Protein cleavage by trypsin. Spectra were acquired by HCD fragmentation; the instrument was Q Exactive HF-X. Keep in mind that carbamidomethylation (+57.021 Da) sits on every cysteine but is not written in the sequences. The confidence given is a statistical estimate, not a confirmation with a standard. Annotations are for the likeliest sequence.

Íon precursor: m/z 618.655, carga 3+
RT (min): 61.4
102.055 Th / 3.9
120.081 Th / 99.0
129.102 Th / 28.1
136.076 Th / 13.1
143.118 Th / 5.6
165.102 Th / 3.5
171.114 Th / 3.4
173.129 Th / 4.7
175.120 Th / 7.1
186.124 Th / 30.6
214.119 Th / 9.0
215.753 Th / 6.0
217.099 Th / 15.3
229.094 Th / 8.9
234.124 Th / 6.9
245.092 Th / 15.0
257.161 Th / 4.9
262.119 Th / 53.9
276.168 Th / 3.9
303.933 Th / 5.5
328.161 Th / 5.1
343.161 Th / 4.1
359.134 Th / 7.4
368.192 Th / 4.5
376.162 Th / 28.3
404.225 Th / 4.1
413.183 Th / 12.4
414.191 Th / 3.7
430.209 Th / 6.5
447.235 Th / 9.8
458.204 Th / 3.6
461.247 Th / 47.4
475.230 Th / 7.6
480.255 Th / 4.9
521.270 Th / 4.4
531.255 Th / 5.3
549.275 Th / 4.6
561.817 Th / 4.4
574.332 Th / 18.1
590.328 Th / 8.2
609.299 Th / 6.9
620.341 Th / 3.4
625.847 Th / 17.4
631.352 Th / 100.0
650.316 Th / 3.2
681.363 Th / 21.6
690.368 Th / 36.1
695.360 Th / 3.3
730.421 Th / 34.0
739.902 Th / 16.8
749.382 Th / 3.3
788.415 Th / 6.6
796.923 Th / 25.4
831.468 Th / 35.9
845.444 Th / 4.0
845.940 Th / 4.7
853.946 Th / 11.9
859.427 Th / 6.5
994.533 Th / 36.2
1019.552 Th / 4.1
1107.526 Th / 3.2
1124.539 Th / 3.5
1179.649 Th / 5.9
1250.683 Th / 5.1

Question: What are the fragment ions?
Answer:
175.12	y1
276.17	y2
404.23	y3
461.25	y4
574.33	y5
631.35	y6
730.42	y7
831.47	y8
994.53	y9
561.82	y10++
1179.65	y11
590.33	y11++
1250.68	y12
625.85	y12++
690.37	y13++
739.90	y14++
796.92	y15++
853.95	y16++
262.12	b2
376.16	b3
475.23	b4
1124.54	b10
681.36	y13-H2O++
788.42	y15-NH3++
245.09	b2-NH3
359.13	b3-NH3
458.20	b4-NH3
234.12	a2
447.24	a4
143.12	int GL-CO
171.11	int GL
186.12	int GK
214.12	int NV
229.09	int NN
257.16	int AGK
328.16	int NNV
343.16	int NVE
102.06	imm(E)
120.08	imm(F)
136.08	imm(Y)

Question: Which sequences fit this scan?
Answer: FNNVEAGKYTVGLGQTR
ID confidence: 99%